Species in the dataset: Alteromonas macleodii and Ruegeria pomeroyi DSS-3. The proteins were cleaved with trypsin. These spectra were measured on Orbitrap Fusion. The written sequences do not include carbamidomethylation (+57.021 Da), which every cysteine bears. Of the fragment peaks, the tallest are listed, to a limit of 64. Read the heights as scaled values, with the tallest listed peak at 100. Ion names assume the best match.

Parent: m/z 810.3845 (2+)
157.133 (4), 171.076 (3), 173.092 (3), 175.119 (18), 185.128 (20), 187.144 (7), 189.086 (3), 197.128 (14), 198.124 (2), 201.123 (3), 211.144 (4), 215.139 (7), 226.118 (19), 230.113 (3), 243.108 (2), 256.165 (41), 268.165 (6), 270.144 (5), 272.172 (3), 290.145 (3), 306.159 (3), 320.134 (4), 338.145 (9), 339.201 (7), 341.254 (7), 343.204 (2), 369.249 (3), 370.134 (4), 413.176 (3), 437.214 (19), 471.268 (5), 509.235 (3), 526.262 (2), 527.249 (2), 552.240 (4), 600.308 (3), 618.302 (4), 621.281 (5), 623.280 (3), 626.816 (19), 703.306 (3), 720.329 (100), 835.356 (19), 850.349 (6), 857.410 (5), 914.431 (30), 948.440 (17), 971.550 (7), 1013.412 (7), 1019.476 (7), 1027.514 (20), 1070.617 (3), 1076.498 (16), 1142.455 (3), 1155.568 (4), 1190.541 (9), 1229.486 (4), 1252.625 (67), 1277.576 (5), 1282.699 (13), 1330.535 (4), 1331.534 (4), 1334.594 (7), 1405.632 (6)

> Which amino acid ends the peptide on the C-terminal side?
Residue: arginine (R).

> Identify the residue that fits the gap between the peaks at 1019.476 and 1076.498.
The match is glycine (G): gap 57.022, residue mass 57.021.

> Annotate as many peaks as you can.
157.133 AL-CO internal; 173.092 TA internal; 175.119 y1; 185.128 AL internal; 187.144 a2; 197.128 b2-H2O; 215.139 b2; 230.113 TAG internal; 243.108 NGA internal; 268.165 b3-H2O; 290.145 y2; 437.214 y3; 526.262 b6-H2O; 527.249 b6-NH3; 552.240 y4; 623.280 y5; 703.306 y6-NH3; 720.329 y6; 835.356 y7; 948.440 y8; 1019.476 y9; 1076.498 y10; 1190.541 y11; 1277.576 y12; 1334.594 y13; 1405.632 y14

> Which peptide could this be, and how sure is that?
* LTAGSNGALDPADFDR	confident
Likely interfering peptide: EAHPDVPIVTASLDR (2+, m/z 810.42): 338.145 b3; 971.550 y9; 1070.617 y10; 1282.699 y12